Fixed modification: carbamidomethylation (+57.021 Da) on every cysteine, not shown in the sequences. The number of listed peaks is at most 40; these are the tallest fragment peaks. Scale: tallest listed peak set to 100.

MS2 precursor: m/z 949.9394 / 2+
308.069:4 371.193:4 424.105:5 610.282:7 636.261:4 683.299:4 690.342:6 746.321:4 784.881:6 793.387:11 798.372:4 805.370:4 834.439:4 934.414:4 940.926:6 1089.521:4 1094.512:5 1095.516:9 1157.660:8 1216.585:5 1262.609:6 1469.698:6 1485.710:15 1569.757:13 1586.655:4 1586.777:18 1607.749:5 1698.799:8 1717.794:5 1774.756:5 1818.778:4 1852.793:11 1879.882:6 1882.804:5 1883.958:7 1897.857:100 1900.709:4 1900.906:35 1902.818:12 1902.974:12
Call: VDGVFTADPAKDPTATMY [90%]
Modified residues: none
Chemical formula: C84H127N19O29S
Monoisotopic mass: 1897.8768 Da
Error: -6.6 ppm
Intensity explained: 24%
Bonds covered: 7 of 17
From protein: Uridylate kinase (pyrH, P0A7F1)
Protein positions: 167-184
Specificity: one end was not made by the enzyme
Marked peaks:
1586.78  b16
1485.71  b15
1569.76  b16-NH3
784.88  b16-H2O++
940.93  prec-H2O++
690.34  b7
1094.51  y10
1717.79  b17
1216.59  b12
683.30  y6
805.37  b8
371.19  b4

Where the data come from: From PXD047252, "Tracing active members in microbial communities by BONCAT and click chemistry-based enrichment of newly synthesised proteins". Species listed for the study: Saccharomyces cerevisiae and Escherichia coli str. K-12 substr. W3110. Conditions of this sample: extract: newly synthesised protein eluate (amino acid-blocked streptavidin beads). The enzyme used for digestion was trypsin. Note that the instrument was Bruker Daltonics timsTOF series.